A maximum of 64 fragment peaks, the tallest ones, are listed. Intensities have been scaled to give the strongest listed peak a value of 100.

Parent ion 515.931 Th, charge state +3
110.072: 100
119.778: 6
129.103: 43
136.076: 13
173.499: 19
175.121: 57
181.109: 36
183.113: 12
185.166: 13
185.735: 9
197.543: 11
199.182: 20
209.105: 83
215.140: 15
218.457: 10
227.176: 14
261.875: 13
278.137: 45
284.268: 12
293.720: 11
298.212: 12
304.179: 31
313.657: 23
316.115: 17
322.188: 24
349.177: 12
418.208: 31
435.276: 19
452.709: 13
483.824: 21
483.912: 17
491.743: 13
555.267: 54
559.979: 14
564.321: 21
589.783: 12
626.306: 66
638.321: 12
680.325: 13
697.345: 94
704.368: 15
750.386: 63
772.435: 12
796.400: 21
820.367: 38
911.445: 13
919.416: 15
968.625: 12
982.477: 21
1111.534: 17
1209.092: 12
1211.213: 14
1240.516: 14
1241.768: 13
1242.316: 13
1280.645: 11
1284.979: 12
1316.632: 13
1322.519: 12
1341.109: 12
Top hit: HALLEADVAAHQDR 99%
Mods: none
Calculated monoisotopic mass: 1544.7696 Da
Intensity explained: 62%
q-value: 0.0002
Protein: Spectrin alpha chain, non-erythrocytic 1 (SPTAN1, Q13813)
Neutral mass: 1544.771 Da
Residues whose order the peaks leave open: H1-A2, Q12-D13
Peak annotations:
110.072: 100 <imm(H)>
119.778: 6 <?>
129.103: 43 <?>
136.076: 13 <?>
173.499: 19 <?>
175.121: 57 <y1>
181.109: 36 <a2>
183.113: 12 <?>
185.166: 13 <?>
185.735: 9 <?>
197.543: 11 <?>
199.182: 20 <LL-28 internal>
209.105: 83 <b2>
215.140: 15 <?>
218.457: 10 <?>
227.176: 14 <LL internal>
261.875: 13 <?>
278.137: 45 <y4^2>
284.268: 12 <?>
293.720: 11 <?>
298.212: 12 <?>
304.179: 31 <b3-18>
313.657: 23 <y5^2>
316.115: 17 <EAD internal>
322.188: 24 <b3>
349.177: 12 <y6^2>
418.208: 31 <y3>
435.276: 19 <b4>
452.709: 13 <?>
483.824: 21 <?>
483.912: 17 <?>
491.743: 13 <y9^2>
555.267: 54 <y4>
559.979: 14 <?>
564.321: 21 <b5>
589.783: 12 <?>
626.306: 66 <y5>
638.321: 12 <?>
680.325: 13 <?>
697.345: 94 <y6>
704.368: 15 <?>
750.386: 63 <b7>
772.435: 12 <?>
796.400: 21 <?>
820.367: 38 <?>
911.445: 13 <y8>
919.416: 15 <?>
968.625: 12 <?>
982.477: 21 <y9>
1111.534: 17 <y10>
1209.092: 12 <?>
1211.213: 14 <?>
1240.516: 14 <?>
1241.768: 13 <?>
1242.316: 13 <?>
1280.645: 11 <?>
1284.979: 12 <?>
1316.632: 13 <?>
1322.519: 12 <?>
1341.109: 12 <?>

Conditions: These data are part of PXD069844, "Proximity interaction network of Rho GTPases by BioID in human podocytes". Sampled organism(s): Homo sapiens. Conditions of this sample: material: immortalized podocytes, streptavidin pulldown; treatment: BioID bait Cdc42; genotype: nucleotide-free mutant. The proteins underwent trypsin digestion. The instrument used was Orbitrap Fusion.